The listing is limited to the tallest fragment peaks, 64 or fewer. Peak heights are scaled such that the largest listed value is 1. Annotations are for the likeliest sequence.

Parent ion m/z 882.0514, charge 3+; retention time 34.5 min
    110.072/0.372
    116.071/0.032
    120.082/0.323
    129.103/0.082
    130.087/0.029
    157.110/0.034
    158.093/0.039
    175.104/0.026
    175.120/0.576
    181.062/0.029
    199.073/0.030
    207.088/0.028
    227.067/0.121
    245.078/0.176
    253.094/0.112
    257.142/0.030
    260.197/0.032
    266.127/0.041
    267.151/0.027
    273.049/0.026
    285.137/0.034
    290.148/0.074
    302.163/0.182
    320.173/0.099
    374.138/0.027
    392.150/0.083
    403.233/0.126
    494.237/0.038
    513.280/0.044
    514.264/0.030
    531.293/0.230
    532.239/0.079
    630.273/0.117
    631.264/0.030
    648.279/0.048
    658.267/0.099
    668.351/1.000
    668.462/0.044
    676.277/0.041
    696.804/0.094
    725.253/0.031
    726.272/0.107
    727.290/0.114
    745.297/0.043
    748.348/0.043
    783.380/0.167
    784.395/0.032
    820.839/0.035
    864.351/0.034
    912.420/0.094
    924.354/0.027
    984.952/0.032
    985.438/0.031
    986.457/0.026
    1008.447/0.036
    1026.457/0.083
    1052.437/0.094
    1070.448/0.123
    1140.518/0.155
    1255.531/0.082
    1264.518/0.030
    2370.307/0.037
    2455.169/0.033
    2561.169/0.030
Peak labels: 110.072 is imm(H); 157.110 is y_1-H2O; 158.093 is y_1-NH3; 175.120 is y_1; 227.067 is internal ED-H2O; 245.078 is internal ED; 253.094 is internal HD; 257.142 is y_4-H2O^2; 266.127 is internal HQ; 290.148 is y_2; 403.233 is y_3; 494.237 is internal DHQL; 513.280 is y_4-H2O; 514.264 is y_4-NH3; 531.293 is y_4; 668.351 is y_5; 696.804 is y_11^2; 783.380 is y_6; 912.420 is y_7; 1008.447 is y_8-H2O; 1026.457 is y_8; 1140.518 is y_9; 1255.531 is y_10
Sequence: (+42.01)-DKLYTC(+57.02)RLC(+57.02)HDNNEDHQLDR
Probability correct: 90%
Modifications: acetylation on the N-terminus, carbamidomethylation on C6 and carbamidomethylation on C9; Chemical formula: C107H166N36O39S2; Monoisotopic mass: 2643.1554 Da; Error: -8.7 ppm; Explained intensity: 61%; Bond coverage: 11 of 19; From protein: RING finger and CHY zinc finger domain-containing protein 1 (RCHY1, Q96PM5); Protein positions: 35-54; Protein's organism: Homo sapiens; Neutral mass: 2643.132 Da; Order taken from the database: D1-C9

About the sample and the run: Sample: Homo sapiens. Fragmentation was carried out by HCD.